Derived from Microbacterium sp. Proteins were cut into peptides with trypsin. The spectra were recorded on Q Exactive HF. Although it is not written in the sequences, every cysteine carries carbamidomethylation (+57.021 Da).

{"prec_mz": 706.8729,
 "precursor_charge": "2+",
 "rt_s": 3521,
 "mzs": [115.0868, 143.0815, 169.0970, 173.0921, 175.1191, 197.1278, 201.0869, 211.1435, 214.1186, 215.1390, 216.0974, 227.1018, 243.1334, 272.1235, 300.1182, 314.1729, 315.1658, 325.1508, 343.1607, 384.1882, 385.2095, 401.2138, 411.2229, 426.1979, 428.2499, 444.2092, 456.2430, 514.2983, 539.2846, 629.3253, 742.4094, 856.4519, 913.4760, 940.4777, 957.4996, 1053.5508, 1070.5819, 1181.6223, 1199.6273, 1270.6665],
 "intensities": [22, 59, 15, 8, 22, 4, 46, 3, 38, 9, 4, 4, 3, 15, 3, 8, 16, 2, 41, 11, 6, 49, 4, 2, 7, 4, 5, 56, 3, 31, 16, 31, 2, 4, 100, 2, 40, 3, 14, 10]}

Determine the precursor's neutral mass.
M = (m/z − 1.00728) × 2 = 1411.731 Da.

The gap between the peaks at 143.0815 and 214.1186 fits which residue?
Spacing 71.0371 -> alanine (A), residue mass 71.0371.

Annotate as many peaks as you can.
957.4996 (y8+); 143.0815 (b2+); 514.2983 (y4+); 401.2138 (y3+); 201.0869 (int(AE)); 343.1607 (b4+); 1070.5819 (y9+); 214.1186 (b3+); 629.3253 (y5+); 856.4519 (y7+); 175.1191 (y1+); 115.0868 (a2+); 315.1658 (a4+); 742.4094 (y6+); 272.1235 (int(AAE)); 1199.6273 (y10+); 384.1882 (y3-NH3+); 1270.6665 (y11+); 215.1390 (int(IT)); 173.0921 (int(AE-CO)); 314.1729 (int(AEI)); 428.2499 (a5+); 385.2095 (int(AAEI)); 456.2430 (b5+); 444.2092 (int(TNLD)); 940.4777 (y8-NH3+); 197.1278 (int(IT-H2O)); 216.0974 (int(TN)); 227.1018 (int(PE)); 539.2846 (b6-H2O+); 211.1435 (int(LP)); 243.1334 (int(EI)); 1181.6223 (y10-H2O+); 325.1508 (b4-H2O+); 1053.5508 (y9-NH3+)

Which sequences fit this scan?
AAAEITNLDLPER
Est. probability: 99%

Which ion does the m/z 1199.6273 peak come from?
m/z 1199.6273: y10+, the last 10 residues (EITNLDLPER), charge 1+.

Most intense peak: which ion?
For m/z 957.4996, the assignment is y8+: the last 8 residues (TNLDLPER), charge 1+.

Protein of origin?
DUF6421 family protein (NMQ05_14960, A0ACD4B4T4, Microbacterium maritypicum), residues 221 to 233 (not unique: other genes encoding it, 1).

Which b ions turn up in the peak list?
b2, b3, b4 and b5.